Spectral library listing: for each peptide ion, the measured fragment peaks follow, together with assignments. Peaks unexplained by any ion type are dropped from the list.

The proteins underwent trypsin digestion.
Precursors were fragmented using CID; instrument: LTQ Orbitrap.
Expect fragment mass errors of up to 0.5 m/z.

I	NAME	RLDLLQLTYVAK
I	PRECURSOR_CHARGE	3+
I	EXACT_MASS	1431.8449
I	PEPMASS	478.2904
mz | Intensity | Ion
:--- | :--- | :---
218.15 | 6 | y2
306.29 | 28 | b5²⁺
347.85 | 16 | y6²⁺
370.19 | 46 | b6²⁺
385.36 | 6 | b3
411.89 | 54 | y7²⁺
426.75 | 60 | b7²⁺
468.59 | 19 | y8²⁺ or b8-H2O²⁺
498.39 | 100 | b4
559.02 | 5 | b9²⁺
581.46 | 66 | y5
608.35 | 15 | b10²⁺
611.42 | 84 | b5
612.50 | 6 | b5 isotope
643.82 | 23 | b11²⁺
676.49 | 13 | y6-H2O
694.51 | 94 | y6
695.62 | 5 | y6 isotope
739.52 | 46 | b6
804.61 | 18 | y7-H2O
805.52 | 11 | y7-H2O isotope
822.54 | 34 | y7
852.59 | 3 | b7
END
Chance of being right: 99%

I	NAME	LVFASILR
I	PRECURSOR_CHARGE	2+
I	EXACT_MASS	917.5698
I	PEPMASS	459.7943
mz | Intensity | Ion
:--- | :--- | :---
185.15 | 10 | a2
213.06 | 18 | b2
288.21 | 2 | y2
353.83 | 6 | y6²⁺
360.18 | 3 | b3
401.28 | 3 | y3
431.40 | 5 | b4
450.86 | 5 | prec-H2O²⁺
488.36 | 11 | y4
518.37 | 1 | b5
559.47 | 12 | y5
706.54 | 100 | y6
707.51 | 12 | y6 isotope
744.46 | 2 | b7
END
Chance of being right: 99%